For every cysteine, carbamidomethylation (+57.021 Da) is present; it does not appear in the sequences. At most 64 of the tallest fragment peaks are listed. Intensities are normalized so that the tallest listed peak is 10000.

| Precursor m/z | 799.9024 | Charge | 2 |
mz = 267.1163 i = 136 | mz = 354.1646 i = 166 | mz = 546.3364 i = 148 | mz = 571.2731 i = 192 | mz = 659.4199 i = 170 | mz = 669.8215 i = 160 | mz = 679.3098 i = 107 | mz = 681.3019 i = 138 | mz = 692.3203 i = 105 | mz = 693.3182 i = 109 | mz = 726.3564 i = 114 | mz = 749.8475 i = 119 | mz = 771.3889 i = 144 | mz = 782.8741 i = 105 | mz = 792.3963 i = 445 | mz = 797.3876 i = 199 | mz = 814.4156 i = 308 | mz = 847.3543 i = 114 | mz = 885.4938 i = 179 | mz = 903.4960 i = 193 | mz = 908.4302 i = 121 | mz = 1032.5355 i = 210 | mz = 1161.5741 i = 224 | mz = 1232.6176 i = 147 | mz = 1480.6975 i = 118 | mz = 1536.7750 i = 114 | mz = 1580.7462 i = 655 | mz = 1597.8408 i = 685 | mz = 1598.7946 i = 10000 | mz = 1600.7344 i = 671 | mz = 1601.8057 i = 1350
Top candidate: NWEEIIPEEQRR (confidence 0.60)
Neutral mass: 1597.790 Da
Peak labels:
797.3876 → y6-17
814.4156 → y6
1598.7946 → precursor

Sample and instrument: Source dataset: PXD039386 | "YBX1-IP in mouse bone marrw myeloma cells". organism=Mus musculus. Sample conditions: material: bone marrow myeloma cells; treatment: immunoprecipitation with anti-YBX1 antibody; extract: YBX1 immunoprecipitate, in-gel trypsin digest. Proteolysis: trypsin. Spectra were acquired by CID fragmentation; the instrument was Q Exactive HF.